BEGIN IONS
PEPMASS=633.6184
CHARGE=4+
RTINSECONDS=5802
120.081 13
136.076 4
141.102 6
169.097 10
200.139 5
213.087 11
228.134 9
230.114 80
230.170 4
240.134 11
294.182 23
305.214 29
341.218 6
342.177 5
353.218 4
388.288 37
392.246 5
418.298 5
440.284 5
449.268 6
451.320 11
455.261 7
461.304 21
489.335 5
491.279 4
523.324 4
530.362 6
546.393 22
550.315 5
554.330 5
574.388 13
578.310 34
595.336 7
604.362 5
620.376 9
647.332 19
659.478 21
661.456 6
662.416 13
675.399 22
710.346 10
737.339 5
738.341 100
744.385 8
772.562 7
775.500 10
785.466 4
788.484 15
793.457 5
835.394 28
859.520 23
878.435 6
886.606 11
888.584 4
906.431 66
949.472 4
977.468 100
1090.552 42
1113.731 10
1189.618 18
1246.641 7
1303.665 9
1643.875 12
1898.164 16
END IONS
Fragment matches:
977.468: b7
738.341: b4
230.114: y2
906.431: b6
1090.552: b8
578.310: b3
305.214: cleaved tag
835.394: b5
546.393: int(LK(tmtpro))
659.478: int(LLK(tmtpro))
1189.618: b9
662.416: y3
1643.875: b14
213.087: y2-NH3
240.134: int(PAA)
775.500: y4
710.346: a4
169.097: int(PA)
228.134: int(IN)
1303.665: b11
772.562: int(LLLK(tmtpro))
1246.641: b10
878.435: a6
341.218: int(INL)
141.102: int(PA-CO)
449.268: b2
530.362: int(K(tmtpro)P)
200.139: int(IN-CO)
342.177: int(GGIN)
550.315: a3
392.246: b1
888.584: y5
949.472: a7
353.218: int(PAAI)
Proposed peptides:
1) (tmtpro)-SGEC(cam)PAAIVGGINLLLK(tmtpro)PN, confident, 99%
Molecular formula: C100[13C]14H193N25[15N]4O32S
Monoisotopic mass: 2530.4438 Da
Error: +0.3 ppm
Explained intensity: 68%
Bond coverage: 15 of 18
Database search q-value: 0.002
Source protein: Fatty acid synthase (Fasn, P12785)
Taxon: Rattus norvegicus
Measured neutral mass: 2530.444 Da
Cleavage: one end was not made by the enzyme

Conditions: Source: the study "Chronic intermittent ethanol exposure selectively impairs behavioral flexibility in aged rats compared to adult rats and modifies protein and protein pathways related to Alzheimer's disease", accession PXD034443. The specimen is from Rattus norvegicus. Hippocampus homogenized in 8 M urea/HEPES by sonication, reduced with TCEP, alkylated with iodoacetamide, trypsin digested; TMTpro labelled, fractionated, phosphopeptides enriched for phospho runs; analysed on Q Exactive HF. Sample conditions: material: hippocampus; time: young adult (8 weeks old at start); tmt mix: ethanol gavage and water gavage rats; fraction: 16. The sample was digested using trypsin. Spectra from Q Exactive HF.